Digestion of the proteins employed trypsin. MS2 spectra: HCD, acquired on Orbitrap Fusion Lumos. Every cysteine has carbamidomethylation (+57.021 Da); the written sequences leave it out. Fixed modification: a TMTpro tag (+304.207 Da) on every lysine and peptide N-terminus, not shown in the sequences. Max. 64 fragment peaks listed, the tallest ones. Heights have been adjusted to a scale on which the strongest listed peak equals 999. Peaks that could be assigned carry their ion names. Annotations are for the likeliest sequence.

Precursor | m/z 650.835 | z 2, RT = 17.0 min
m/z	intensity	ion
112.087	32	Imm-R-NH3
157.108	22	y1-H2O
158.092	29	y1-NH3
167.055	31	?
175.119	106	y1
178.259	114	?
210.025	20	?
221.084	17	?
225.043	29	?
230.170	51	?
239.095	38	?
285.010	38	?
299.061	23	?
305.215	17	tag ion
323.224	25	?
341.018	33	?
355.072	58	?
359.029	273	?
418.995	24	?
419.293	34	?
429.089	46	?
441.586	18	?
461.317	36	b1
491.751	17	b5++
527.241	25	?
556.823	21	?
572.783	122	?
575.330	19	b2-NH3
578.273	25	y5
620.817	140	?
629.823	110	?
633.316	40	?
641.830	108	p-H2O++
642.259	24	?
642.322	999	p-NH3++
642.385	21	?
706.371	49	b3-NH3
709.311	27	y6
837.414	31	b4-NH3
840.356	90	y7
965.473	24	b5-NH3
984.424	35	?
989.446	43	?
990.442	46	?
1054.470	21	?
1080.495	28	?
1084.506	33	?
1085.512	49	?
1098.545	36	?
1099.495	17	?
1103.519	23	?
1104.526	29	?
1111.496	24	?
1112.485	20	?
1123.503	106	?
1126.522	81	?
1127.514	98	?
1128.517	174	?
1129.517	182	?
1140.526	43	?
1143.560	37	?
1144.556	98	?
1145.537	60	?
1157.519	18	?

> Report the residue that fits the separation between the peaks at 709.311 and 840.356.
The gap amounts to 131.045; the matching residue is methionine (M) at residue mass 131.040.

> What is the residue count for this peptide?
A total of 8 residues.

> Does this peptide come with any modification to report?
No modification to report.

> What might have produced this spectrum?
RMMMQSGR
Conf.: 0.99

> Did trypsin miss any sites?
1, after R1.

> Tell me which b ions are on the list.
b1 and b5.

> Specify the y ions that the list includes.
y1, y5, y6 and y7.